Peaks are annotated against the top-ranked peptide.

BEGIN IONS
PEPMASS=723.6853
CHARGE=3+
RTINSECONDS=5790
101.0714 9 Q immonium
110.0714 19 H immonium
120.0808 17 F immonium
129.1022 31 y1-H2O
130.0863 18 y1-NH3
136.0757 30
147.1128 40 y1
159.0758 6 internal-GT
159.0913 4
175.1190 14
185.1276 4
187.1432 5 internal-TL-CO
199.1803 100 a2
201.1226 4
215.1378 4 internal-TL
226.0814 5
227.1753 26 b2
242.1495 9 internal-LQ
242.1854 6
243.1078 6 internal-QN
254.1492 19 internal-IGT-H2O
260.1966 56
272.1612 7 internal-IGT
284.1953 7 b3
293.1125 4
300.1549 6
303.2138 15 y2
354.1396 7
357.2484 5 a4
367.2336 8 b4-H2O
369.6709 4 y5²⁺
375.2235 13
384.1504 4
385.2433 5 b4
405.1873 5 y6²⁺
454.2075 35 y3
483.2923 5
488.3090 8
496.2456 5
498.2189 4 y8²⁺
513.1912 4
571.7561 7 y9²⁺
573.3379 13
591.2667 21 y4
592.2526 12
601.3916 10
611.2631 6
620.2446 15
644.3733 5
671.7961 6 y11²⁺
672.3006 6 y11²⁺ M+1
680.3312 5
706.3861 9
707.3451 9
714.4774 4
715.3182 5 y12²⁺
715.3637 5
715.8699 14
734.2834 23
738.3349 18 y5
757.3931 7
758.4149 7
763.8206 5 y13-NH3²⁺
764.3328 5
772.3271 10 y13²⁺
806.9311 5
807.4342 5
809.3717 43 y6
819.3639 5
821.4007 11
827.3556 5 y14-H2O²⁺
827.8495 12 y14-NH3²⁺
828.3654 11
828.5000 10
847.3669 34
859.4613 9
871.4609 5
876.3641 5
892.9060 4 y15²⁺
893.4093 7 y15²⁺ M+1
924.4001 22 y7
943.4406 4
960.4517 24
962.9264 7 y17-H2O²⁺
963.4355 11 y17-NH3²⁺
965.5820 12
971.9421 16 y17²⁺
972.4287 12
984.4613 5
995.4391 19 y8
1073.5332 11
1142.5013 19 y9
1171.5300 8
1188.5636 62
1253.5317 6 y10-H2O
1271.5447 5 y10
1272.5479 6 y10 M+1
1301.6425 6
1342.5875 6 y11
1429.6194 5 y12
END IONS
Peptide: IIGTLQNSAEFADAFHC[Trioxidation]RK
Estimated probability: 0.90
PTMs: trioxidation on C17 | Molecular formula: C93H145N27O31S | Calculated mass: 2168.0321 Da | Explained intensity: 54% | Backbone bonds with an ion: 16 of 18 | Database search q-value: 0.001 | Species: Mus musculus | Precursor neutral mass: 2168.034 Da

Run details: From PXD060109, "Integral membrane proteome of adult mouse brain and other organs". The sample analysed here came from Mus musculus. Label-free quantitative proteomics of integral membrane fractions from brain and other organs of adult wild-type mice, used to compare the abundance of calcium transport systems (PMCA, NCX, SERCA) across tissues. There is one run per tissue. Recorded for this sample: genotype: wild type; material: intestine; extract: integral membrane fraction (carbonate-extracted); time: adult. The enzyme used for digestion was trypsin.